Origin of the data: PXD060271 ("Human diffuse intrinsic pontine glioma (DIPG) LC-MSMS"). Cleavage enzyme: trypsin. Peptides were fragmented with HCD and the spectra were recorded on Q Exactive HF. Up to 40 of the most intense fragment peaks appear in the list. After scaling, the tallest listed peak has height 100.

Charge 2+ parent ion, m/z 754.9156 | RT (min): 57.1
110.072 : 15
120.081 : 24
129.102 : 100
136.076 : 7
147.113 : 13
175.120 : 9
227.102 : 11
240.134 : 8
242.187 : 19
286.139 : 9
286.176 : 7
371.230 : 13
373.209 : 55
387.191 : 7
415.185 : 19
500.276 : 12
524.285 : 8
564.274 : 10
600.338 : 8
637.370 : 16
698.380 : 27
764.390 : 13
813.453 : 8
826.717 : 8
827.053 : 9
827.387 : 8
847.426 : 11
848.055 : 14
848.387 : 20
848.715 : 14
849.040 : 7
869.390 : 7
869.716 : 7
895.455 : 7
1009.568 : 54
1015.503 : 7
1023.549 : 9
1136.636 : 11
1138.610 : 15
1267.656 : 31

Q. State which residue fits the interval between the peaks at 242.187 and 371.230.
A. Gap 129.043: glutamate (E), residue mass 129.043.

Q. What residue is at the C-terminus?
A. K, that is, lysine.

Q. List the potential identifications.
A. {"IKEEPVNVNIPEK": "fairly confident"}

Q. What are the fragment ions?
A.
m/z 147.113: y1 +K
m/z 373.209: y3 +PE
m/z 600.338: y5 +NI
m/z 813.453: y7 +NV
m/z 1009.568: y9 +PV
m/z 1138.610: y10 +E
m/z 1267.656: y11 +E
m/z 698.380: y12(2+) +K
m/z 242.187: b2 +IK
m/z 371.230: b3 +E
m/z 500.276: b4 +E
m/z 1023.549: b9
m/z 1136.636: b10 +I
m/z 129.102: y1-H2O
m/z 227.102: internal EP
m/z 387.191: internal KEE
m/z 524.285: internal PVNVN
m/z 637.370: internal PVNVNI

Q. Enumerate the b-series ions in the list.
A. b2, b3, b4, b9 and b10.